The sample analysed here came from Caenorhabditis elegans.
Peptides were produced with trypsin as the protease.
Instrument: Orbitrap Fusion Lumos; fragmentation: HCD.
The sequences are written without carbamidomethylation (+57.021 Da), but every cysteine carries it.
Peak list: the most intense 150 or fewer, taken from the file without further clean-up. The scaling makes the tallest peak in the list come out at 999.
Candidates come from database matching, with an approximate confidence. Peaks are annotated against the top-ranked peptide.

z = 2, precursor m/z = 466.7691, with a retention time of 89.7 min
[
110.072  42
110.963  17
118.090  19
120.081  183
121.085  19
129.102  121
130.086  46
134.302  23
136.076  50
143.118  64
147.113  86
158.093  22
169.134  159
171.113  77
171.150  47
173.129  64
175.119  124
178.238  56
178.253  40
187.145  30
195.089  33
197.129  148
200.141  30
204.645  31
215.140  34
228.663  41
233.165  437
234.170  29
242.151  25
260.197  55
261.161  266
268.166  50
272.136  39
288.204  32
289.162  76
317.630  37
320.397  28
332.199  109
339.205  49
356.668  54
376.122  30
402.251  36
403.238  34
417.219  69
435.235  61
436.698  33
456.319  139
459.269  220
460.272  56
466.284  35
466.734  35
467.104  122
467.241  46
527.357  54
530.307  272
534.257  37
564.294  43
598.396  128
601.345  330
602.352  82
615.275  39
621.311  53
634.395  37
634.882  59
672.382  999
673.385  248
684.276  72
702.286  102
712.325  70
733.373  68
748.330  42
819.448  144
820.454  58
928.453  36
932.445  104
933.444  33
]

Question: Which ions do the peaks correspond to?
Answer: y8 (672.38); a2 (233.17); y7 (601.35); y6 (530.31); b2 (261.16); y8 iso1 (673.39); y5 (459.27); imm(F) (120.08); y9 (819.45); y1 (175.12); b3 (332.20); y7 iso1 (602.35); internal GL (171.11); y3 (289.16); internal GL-CO (143.12); y9 iso1 (820.45); y5 iso1 (460.27); y3-NH3 (272.14); y4 (402.25); b4 (403.24); a2 iso1 (234.17); internal AGL (242.15); y1-NH3 (158.09); imm(F) iso1 (121.09)

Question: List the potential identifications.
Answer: LFAAAGLGGR
Estimated probability: 99%
Other candidates: none found

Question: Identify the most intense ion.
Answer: Ion y8 is the peak at m/z 672.382: the last 8 residues (AAAGLGGR), charge 1+.

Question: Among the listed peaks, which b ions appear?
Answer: b2, b3 and b4.

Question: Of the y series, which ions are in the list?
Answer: y1, y3, y4, y5, y6, y7, y8 and y9.

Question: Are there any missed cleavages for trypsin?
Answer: Missed sites: 0.